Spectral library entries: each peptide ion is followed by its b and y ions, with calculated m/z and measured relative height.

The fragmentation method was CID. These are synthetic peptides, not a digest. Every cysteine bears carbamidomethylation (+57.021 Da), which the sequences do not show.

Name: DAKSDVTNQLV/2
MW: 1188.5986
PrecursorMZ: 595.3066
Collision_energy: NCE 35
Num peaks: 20
231.170 60 y2
315.166 30 b3
359.229 30 y3
402.198 20 b4
473.272 70 y4
480.225 839 b9++
502.275 30 y9++
517.225 50 b5
536.767 999 b10++
537.793 470 y10++
574.320 220 y5
616.294 280 b6
673.388 30 y6
717.341 290 b7
788.415 20 y7
831.384 70 b8
875.447 80 y8
959.443 260 b9
1003.542 20 y9
1072.527 50 b10

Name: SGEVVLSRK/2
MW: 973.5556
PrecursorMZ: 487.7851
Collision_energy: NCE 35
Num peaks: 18
145.061 60 b2
147.113 20 y1
274.103 559 b3
301.703 10 y5++
303.214 60 y2
351.237 210 y6++
373.172 410 b4
390.246 380 y3
414.732 30 b8++
415.758 210 y7++
444.269 210 y8++
472.240 230 b5
503.330 879 y4
585.324 90 b6
602.398 999 y5
701.467 320 y6
828.457 130 b8
830.509 30 y7

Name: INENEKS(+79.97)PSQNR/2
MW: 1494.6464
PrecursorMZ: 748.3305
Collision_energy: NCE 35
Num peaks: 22
228.134 40 b2
289.162 80 y2
364.682 20 b6++
417.220 50 y3
471.220 40 b4
504.252 100 y4
513.224 30 y8++
570.246 110 y9++
600.262 240 b5
601.305 999 y5
604.253 30 b10++
634.767 190 y10++
691.788 150 y11++
728.357 400 b6
768.304 110 y6
895.356 50 b7
896.399 110 y7
992.408 20 b8
1079.441 30 b9
1139.484 30 y9
1207.499 20 b10
1321.542 30 b11

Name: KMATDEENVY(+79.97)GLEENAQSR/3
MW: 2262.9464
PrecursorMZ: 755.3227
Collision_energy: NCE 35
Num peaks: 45
262.151 200 y2
331.180 20 b3
338.652 10 b6++
352.670 20 y6++
390.210 290 y3
417.191 90 y7++
432.228 40 b4
460.195 30 b8++
461.247 310 y4
473.733 80 y8++
502.244 90 y9++
509.729 110 b9++
547.254 60 b5
575.290 589 y5
623.759 250 y10++
631.244 440 b10++
659.755 569 b11++
673.293 120 y11++
676.297 50 b6
704.332 849 y6
716.297 509 b12++
730.314 60 y12++
780.818 799 b13++
794.836 20 y13++
805.340 90 b7
833.375 939 y7
845.339 999 b14++
859.357 30 y14++
902.361 440 b15++
916.870 10 y15++
919.383 150 b8
937.879 709 b16++
946.459 110 y8
967.394 40 y16++
1001.909 879 b17++
1002.913 200 y17++
1003.480 410 y9
1018.451 400 b9
1045.425 240 b18++
1068.433 10 y18++
1246.510 140 y10
1261.481 160 b10
1318.502 160 b11
1431.586 150 b12
1560.629 30 b13

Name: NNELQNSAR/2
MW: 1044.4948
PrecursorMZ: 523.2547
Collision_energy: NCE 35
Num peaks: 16
175.119 166 y1
229.093 333 b2
246.156 125 y2
333.188 208 y3
358.136 541 b3
409.212 83 y7++
447.231 541 y4
466.233 416 y8++
471.220 583 b4
575.290 916 y5
599.278 250 b5
688.374 999 y6
713.321 125 b6
800.353 42 b7
817.416 458 y7
871.390 166 b8

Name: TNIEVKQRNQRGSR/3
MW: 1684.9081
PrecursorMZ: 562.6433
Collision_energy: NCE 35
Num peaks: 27
175.119 44 y1
216.098 455 b2
302.170 59 y5++
319.172 88 y3
329.182 118 b3
359.191 118 y6++
437.242 73 y7++
458.225 103 b4
475.274 44 y4
485.277 529 b8++
501.271 118 y8++
542.299 999 b9++
557.293 999 b5
603.332 15 y5
606.328 793 b10++
614.853 397 y10++
679.374 911 y11++
684.379 103 b11++
685.388 118 b6
712.889 29 b12++
717.375 59 y6
735.916 838 y12++
756.406 73 b13++
792.938 73 y13++
813.446 44 b7
969.548 15 b8
1083.591 29 b9

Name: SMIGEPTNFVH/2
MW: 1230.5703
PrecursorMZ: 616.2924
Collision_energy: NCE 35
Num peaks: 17
219.080 110 b2
332.164 100 b3
357.682 10 y6++
389.185 30 b4
402.214 40 y3
422.203 20 y7++
507.256 699 y9++
516.257 20 y4
518.228 340 b5
572.776 70 y10++
714.357 999 y6
716.328 20 b7
830.371 20 b8
843.400 80 y7
900.421 490 y8
1013.505 120 y9
1076.508 80 b10

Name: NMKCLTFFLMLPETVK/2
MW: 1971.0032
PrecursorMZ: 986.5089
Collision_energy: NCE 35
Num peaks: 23
347.229 62 y3
534.216 187 b4
573.324 812 y5
647.300 187 b5
686.408 562 y6
719.904 125 y12++
748.348 125 b6
799.920 62 y13++
817.449 500 y7
863.922 999 b14++
895.416 312 b7
913.456 125 b15++
929.487 312 y15++
930.533 874 y8
1042.485 187 b8
1077.601 624 y9
1155.569 312 b9
1224.670 500 y10
1286.609 437 b10
1325.717 624 y11
1399.693 749 b11
1438.801 375 y12
1598.832 500 y13

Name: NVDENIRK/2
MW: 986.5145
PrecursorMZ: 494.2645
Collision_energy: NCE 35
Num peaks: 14
214.119 200 b2
303.214 60 y2
329.146 90 b3
330.195 50 y5++
387.709 320 y6++
416.298 40 y3
437.243 230 y7++
458.188 40 b4
530.341 150 y4
572.231 20 b5
659.383 310 y5
685.315 30 b6
774.410 999 y6
841.416 100 b7

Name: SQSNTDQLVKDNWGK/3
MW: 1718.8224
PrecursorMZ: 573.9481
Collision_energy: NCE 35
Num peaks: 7
216.098 90 b2
504.257 10 y4
544.298 50 y9++
601.812 20 y10++
652.336 30 y11++
709.357 90 y12++
752.873 999 y13++

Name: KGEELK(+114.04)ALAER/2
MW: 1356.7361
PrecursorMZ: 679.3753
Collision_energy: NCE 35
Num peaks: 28
279.150 20 b5++
280.164 20 y5++
304.162 120 y2
315.166 60 b3
375.199 490 y3
401.233 60 y6++
435.738 110 b7++
444.209 90 b4
457.775 70 y7++
488.283 410 y4
492.280 20 b8++
522.296 50 y8++
527.798 10 b9++
557.293 210 b5
559.320 999 y5
586.817 50 y9++
592.320 20 b10++
615.328 340 y10++
799.431 290 b6
801.458 709 y6
870.468 220 b7
914.542 529 y7
983.552 250 b8
1043.584 370 y8
1054.589 120 b9
1172.627 160 y9
1183.632 230 b10
1229.648 669 y10